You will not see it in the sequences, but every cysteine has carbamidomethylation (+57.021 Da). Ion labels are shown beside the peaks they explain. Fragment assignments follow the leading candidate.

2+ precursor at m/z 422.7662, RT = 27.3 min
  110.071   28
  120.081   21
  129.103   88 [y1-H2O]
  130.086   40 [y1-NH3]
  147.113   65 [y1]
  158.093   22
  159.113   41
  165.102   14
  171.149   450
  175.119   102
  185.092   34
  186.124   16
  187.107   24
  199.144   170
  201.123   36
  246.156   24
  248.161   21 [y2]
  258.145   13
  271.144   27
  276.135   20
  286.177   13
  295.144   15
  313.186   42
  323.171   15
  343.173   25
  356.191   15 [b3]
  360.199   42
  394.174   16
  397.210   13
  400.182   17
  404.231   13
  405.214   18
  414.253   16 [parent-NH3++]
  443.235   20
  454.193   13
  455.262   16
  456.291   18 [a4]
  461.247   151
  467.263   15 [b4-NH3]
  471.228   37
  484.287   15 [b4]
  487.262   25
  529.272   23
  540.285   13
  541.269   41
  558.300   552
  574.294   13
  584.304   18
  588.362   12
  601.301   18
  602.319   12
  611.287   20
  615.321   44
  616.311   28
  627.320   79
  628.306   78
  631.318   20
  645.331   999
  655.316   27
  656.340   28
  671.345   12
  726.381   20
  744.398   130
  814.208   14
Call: NIQKITK (confidence 0.60); else another sequence or form (confidence 0.40)
Likely co-fragmented peptide: VVSPTNAR (2+, m/z 422.24): 175.119 y1 | 199.144 b2 | 246.156 y2 | 286.177 b3 | 360.199 y3 | 461.247 y4 | 558.300 y5 | 645.331 y6 | 744.398 y7

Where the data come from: The sample: organism: Cuerna striata; material: spermatostyles (pooled from several males); extract: SDS-PAGE gel slice, in-gel tryptic digest; fraction: gel slice 3. Digestion protease: trypsin. The peptides were measured on Orbitrap Fusion Lumos.